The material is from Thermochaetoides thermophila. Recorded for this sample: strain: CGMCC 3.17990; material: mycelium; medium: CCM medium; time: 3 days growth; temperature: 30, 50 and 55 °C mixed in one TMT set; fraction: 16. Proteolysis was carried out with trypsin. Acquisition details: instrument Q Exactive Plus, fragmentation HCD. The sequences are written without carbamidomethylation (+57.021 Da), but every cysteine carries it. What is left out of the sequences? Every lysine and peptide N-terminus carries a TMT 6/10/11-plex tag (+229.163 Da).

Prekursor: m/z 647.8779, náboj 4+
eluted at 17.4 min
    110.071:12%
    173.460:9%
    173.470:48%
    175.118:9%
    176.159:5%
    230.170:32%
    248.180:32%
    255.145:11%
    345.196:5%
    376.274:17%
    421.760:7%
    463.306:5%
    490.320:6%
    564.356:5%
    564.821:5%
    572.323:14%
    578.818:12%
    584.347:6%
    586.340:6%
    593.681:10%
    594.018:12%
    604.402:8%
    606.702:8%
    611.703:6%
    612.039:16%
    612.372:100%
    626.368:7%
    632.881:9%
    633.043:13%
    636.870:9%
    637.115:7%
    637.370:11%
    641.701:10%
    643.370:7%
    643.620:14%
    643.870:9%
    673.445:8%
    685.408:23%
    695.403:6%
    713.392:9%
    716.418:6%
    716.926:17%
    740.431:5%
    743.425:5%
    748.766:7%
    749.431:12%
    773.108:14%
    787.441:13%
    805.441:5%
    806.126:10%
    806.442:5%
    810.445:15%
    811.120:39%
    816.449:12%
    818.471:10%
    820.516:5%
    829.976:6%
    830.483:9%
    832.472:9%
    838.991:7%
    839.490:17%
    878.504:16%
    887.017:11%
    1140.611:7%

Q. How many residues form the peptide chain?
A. 20 amino acid residues.

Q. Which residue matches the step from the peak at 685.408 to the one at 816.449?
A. A gap of 131.041 fits methionine (M), residue mass 131.040.

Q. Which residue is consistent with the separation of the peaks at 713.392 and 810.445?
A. It works out to 97.053, which fits proline (P) (residue mass 97.053).

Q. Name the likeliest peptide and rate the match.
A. DLNLMPSRPAPKPPTATAPR, probability 90%

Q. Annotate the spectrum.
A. y1 (175.118) | intact tag (230.170) | y2-NH3 (255.145) | b1 (345.196) | b3 (572.323) | b8 2+ (578.818) | b12 3+ (593.681) | b12 3+ M+1 (594.018) | y10 2+ (632.881) | precursor-H2O 4+ (643.370) | precursor-NH3 4+ (643.620) | precursor-NH3 4+ M+1 (643.870) | b4 (685.408) | y7 (713.392) | y12 2+ (716.926) | y19 3+ (748.766) | b17 3+ (749.431) | b18 3+ (773.108) | y8 (810.445) | b5 (816.449) | y14-NH3 2+ (829.976) | y14-NH3 2+ M+1 (830.483) | y15-NH3 2+ (878.504) | y15 2+ (887.017)

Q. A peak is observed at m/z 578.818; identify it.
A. Identity of m/z 578.818: b8 2+ - the first 8 residues (DLNLMPSR), charge 2+.

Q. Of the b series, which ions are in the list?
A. b1, b3, b4, b5, b8, b12, b17 and b18.

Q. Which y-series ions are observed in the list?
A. y1, y7, y8, y10, y12, y15 and y19.

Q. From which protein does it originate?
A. non-specific serine/threonine protein kinase (CTHT_0044110, G0S907, Chaetomium thermophilum), residues 541 to 560.